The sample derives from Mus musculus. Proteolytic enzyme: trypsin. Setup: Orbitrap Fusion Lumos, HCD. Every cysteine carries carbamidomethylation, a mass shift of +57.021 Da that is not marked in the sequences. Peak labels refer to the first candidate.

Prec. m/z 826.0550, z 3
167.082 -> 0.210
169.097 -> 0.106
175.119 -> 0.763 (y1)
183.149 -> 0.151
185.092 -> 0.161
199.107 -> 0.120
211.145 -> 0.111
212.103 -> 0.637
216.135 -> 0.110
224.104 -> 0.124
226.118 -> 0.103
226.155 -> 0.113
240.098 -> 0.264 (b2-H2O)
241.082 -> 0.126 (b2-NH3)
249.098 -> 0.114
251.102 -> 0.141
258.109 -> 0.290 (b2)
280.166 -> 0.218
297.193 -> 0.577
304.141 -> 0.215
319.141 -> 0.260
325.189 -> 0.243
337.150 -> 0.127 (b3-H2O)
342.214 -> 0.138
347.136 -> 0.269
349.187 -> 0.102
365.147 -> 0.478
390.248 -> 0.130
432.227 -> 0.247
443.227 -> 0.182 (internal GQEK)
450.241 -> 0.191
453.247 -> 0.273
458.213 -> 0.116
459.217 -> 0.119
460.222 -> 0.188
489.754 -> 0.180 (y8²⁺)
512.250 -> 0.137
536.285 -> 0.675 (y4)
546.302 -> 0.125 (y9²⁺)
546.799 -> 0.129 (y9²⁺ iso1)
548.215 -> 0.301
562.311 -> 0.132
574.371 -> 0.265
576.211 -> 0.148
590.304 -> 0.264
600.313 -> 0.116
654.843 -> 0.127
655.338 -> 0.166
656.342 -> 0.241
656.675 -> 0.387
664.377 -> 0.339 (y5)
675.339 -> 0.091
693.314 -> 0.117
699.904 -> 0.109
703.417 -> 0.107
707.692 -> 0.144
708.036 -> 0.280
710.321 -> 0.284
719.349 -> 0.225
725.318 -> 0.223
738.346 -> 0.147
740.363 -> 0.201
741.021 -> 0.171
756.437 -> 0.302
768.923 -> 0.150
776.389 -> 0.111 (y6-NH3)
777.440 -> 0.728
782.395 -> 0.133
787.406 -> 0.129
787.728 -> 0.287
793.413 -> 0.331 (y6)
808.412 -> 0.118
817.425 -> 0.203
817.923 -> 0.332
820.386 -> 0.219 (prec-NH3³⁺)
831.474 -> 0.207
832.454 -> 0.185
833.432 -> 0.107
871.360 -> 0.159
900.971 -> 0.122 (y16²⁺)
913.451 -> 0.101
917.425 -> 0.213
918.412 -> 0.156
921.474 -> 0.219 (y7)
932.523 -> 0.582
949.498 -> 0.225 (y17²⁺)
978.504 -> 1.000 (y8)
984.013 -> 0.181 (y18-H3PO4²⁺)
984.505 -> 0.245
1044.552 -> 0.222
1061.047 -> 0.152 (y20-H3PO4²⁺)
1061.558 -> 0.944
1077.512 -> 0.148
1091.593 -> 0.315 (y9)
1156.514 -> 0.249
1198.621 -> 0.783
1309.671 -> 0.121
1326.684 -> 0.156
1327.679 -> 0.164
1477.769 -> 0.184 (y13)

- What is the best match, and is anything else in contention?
    EQPGS(ph)PHSVSGEILGQEKPTYR: confident, 98%